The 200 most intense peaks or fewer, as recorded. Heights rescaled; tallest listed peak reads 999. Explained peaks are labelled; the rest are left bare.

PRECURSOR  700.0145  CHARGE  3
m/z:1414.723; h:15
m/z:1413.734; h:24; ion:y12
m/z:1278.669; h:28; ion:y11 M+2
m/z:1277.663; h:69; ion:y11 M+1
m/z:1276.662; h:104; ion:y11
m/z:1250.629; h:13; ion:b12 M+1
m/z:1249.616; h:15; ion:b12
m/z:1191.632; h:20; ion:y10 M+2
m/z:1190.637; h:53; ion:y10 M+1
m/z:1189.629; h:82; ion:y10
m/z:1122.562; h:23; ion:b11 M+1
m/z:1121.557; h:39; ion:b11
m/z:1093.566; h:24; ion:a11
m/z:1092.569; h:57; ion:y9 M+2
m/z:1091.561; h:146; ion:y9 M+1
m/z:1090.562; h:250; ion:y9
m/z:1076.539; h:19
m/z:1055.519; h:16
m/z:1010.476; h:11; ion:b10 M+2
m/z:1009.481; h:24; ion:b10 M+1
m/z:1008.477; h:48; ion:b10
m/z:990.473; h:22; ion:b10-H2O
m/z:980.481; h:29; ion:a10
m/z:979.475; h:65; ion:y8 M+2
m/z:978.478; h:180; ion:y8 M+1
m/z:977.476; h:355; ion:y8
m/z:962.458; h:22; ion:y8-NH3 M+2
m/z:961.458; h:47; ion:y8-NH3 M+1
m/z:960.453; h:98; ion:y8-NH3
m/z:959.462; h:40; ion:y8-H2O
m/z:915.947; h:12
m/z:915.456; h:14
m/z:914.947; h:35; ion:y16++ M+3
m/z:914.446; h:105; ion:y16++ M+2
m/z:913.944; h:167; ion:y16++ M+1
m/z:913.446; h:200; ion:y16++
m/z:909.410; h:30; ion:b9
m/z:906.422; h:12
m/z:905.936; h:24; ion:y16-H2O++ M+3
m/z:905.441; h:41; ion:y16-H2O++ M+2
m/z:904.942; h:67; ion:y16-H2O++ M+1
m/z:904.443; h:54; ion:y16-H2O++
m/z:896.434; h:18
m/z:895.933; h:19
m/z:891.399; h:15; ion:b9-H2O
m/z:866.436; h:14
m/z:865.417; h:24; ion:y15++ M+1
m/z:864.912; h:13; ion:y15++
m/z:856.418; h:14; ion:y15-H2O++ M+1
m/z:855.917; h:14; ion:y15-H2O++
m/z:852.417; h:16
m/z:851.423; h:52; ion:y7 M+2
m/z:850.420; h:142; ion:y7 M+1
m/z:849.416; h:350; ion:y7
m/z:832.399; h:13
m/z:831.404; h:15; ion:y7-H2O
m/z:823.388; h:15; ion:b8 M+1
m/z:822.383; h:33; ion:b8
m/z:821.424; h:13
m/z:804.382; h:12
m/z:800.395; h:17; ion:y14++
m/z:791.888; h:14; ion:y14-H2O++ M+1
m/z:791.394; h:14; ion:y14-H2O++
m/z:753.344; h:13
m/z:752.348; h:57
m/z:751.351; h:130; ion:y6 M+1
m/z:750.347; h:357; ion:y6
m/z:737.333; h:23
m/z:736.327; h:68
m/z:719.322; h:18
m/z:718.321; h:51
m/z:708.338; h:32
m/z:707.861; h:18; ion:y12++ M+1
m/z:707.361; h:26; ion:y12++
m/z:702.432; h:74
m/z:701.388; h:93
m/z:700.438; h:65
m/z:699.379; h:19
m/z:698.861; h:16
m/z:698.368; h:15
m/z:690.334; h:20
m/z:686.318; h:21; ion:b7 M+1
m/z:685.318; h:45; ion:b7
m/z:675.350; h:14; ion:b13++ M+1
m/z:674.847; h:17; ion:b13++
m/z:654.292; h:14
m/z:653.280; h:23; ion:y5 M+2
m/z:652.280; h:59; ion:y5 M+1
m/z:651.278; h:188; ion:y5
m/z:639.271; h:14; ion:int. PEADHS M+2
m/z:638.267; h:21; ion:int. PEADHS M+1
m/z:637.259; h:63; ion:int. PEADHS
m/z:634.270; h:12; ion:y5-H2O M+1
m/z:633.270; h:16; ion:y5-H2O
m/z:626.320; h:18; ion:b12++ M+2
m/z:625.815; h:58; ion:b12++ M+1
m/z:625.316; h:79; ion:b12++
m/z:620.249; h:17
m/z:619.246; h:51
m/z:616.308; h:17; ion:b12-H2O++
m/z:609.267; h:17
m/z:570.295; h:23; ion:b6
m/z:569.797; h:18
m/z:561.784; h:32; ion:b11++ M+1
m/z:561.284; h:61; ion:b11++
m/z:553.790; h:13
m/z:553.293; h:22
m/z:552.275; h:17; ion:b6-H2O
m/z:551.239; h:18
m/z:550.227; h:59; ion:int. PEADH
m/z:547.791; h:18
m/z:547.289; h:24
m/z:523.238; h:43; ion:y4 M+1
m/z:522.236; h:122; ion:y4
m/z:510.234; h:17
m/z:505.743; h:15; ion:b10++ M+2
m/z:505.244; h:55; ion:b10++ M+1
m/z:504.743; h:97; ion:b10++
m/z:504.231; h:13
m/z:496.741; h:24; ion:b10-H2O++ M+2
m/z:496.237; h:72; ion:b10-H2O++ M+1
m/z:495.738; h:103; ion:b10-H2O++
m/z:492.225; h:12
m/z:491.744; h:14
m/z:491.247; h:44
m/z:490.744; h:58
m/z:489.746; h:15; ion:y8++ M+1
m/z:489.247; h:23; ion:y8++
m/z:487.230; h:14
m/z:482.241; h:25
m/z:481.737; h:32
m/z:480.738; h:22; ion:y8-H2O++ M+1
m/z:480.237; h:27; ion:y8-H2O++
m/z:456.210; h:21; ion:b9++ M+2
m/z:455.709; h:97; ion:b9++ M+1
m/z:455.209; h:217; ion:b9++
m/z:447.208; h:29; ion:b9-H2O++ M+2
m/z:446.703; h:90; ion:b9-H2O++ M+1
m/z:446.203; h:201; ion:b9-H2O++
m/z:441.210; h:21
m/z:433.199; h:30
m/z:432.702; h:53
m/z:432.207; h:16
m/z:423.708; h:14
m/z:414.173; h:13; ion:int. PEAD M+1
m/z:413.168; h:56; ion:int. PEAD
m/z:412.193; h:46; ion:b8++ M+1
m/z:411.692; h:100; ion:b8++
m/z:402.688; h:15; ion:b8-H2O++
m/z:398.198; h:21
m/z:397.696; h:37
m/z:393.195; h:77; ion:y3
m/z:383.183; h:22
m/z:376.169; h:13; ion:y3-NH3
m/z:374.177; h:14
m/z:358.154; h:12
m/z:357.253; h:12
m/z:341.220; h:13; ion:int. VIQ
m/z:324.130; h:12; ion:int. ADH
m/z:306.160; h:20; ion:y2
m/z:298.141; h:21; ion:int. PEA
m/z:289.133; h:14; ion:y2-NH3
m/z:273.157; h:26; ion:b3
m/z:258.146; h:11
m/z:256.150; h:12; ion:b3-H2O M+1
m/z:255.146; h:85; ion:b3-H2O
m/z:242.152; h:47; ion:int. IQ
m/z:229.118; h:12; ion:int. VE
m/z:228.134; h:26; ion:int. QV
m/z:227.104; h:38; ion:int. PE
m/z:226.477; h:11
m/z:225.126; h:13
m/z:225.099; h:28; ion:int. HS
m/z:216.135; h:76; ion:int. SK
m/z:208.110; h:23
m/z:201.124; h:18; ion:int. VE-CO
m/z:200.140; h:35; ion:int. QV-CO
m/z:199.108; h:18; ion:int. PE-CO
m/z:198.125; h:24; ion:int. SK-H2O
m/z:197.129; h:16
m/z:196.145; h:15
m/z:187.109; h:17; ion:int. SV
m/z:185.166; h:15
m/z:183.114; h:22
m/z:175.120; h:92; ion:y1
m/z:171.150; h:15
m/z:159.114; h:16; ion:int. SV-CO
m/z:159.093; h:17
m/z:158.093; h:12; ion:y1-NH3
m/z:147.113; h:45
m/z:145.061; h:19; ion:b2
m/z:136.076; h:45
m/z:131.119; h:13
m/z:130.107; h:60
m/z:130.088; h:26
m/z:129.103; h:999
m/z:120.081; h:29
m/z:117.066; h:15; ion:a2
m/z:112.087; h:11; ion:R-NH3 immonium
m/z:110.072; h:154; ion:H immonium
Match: GSKPEADHSVIQVVEESMR (99%)
Modifications: none
Chemical formula: C87H144N26O32S
Calculated mass: 2097.0161 Da
Mass error: +2.7 ppm
Cleavages seen: 17 of 18
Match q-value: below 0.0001
Residues the ladder does not order: G1-S2

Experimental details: The proteins were cleaved with trypsin. The data were collected using HCD fragmentation.